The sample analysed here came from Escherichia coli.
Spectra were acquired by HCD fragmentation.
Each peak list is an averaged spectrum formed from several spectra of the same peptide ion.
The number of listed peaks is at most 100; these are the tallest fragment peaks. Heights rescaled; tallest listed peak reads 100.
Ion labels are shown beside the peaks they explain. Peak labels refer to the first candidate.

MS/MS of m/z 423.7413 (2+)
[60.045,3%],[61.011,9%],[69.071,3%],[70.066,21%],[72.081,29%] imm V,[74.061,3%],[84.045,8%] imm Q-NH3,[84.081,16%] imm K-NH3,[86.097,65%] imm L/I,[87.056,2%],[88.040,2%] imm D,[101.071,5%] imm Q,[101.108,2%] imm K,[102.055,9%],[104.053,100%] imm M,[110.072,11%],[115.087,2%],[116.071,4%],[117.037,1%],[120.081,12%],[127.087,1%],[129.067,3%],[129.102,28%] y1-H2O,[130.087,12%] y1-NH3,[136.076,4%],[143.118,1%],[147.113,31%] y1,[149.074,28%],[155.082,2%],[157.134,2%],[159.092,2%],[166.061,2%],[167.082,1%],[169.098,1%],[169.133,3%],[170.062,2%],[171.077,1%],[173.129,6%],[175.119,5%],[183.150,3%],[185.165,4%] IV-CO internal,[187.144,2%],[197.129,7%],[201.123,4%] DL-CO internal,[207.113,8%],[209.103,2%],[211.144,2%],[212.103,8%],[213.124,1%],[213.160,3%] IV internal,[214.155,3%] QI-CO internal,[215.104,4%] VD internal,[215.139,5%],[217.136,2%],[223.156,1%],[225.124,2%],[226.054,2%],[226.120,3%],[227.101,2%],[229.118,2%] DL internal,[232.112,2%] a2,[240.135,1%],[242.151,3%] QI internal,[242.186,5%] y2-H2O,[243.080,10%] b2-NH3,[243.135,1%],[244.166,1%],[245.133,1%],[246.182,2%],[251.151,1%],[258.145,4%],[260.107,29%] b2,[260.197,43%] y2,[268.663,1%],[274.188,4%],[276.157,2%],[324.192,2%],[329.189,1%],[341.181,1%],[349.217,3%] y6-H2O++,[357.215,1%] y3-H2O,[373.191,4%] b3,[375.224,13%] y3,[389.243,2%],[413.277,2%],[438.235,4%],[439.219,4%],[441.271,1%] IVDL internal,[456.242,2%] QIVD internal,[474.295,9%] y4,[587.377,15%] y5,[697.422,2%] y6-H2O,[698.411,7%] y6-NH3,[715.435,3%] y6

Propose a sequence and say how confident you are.
1) MQIVDLK: 0.99